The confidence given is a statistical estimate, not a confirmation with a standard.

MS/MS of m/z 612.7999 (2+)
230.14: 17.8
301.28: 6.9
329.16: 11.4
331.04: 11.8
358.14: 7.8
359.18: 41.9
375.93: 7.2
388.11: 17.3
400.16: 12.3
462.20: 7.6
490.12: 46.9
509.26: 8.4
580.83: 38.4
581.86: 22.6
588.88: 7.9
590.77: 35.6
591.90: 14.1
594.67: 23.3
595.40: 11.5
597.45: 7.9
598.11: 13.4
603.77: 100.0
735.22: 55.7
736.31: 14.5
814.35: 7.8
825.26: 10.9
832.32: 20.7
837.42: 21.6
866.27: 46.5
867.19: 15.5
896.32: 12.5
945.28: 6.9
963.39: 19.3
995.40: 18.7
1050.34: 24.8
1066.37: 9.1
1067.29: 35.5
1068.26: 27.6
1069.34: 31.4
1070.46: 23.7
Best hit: [+229.1629]-EMPSGTMSR - 99%
Modifications: a TMT 6/10/11-plex tag on the N-terminus
Matched intensity: 49%
Cleavages seen: 5 of 8
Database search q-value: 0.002
Taxon: Mus musculus
Ions assigned: 331.04 [a1] | 359.18 [b1] | 375.93 [y3-NH3] | 462.20 [a2] | 490.12 [b2] | 603.77 [prec-H2O 2+] | 735.22 [y7] | 736.31 [y7 iso1] | 814.35 [b6-H2O] | 832.32 [b6] | 866.27 [y8] | 867.19 [y8 iso1] | 945.28 [b7-H2O] | 963.39 [b7] | 1050.34 [b8]

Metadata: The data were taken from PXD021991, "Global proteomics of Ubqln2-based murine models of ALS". Species listed for the study: Homo sapiens and Mus musculus. Protein digestion was performed with trypsin. Spectra were acquired by CID fragmentation. Fragment tolerance: 0.5 m/z.